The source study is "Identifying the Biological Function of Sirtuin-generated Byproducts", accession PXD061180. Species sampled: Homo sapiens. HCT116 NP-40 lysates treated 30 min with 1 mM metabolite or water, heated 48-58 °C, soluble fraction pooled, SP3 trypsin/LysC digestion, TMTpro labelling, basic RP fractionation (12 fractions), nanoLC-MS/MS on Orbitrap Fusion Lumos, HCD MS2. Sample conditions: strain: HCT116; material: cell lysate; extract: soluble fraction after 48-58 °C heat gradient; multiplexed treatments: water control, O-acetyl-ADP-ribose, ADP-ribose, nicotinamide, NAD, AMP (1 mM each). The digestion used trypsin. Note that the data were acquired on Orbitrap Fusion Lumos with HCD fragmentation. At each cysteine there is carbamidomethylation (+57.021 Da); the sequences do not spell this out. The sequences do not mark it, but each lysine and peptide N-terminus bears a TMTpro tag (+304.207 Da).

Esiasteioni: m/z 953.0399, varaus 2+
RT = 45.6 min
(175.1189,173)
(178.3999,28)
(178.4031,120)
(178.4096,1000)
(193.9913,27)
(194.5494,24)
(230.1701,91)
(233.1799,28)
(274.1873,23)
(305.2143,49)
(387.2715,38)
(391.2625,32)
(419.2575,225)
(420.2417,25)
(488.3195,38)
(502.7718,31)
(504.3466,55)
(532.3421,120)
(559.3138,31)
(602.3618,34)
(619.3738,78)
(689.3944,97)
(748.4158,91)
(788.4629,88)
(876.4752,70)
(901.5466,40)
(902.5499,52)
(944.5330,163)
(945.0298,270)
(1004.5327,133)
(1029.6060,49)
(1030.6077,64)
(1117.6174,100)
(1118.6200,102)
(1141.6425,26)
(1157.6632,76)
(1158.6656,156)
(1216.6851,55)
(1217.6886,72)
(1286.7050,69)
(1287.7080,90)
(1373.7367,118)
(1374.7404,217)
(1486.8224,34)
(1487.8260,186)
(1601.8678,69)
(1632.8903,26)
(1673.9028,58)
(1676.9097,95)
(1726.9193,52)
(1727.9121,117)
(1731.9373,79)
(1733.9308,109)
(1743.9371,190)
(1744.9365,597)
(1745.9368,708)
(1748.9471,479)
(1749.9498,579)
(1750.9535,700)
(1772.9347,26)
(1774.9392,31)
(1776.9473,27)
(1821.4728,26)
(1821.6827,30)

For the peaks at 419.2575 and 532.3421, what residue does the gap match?
Spacing 113.0846 -> leucine or isoleucine (L/I), residue mass 113.0841.

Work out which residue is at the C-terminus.
The residue is arginine (R).

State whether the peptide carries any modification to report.
No, nothing to report.

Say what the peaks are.
y1 +R	175.12
y2 +V	274.19
y3 +L	387.27
y4 +T	488.32
y5 +N	602.36
y6 +S	689.39
y7 +V	788.46
y8 +I	901.55
y9 +Q	1029.61
y10 +Q	1157.66
y11 +E	1286.71
y12 +S	1373.74
y13 +L	1486.82
b1 +N	419.26
b2 +L	532.34
b3 +S	619.37
b4 +E	748.42
b5 +Q	876.48
b6 +Q	1004.53
b7 +I	1117.62
b8 +V	1216.69
a1	391.26
a2	504.35
prec-NH3^2	944.53
cleaved tag	305.21
prec-NH3^2 iso1	945.03
b7 iso1	1118.62
b8 iso1	1217.69
y11 iso1	1287.71

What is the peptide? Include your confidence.
NLSEQQIVSNTLVR
ID confidence: near certain, 99%
Other candidates: nothing close

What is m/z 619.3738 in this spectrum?
m/z 619.3738 corresponds to b3, i.e. the first 3 residues (NLS), charge 1+.

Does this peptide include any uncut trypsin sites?
It has none.

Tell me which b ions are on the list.
b1, b2, b3, b4, b5, b6, b7 and b8.

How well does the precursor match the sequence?
The calculated m/z comes out at 953.0399, for an error of 0.0 ppm.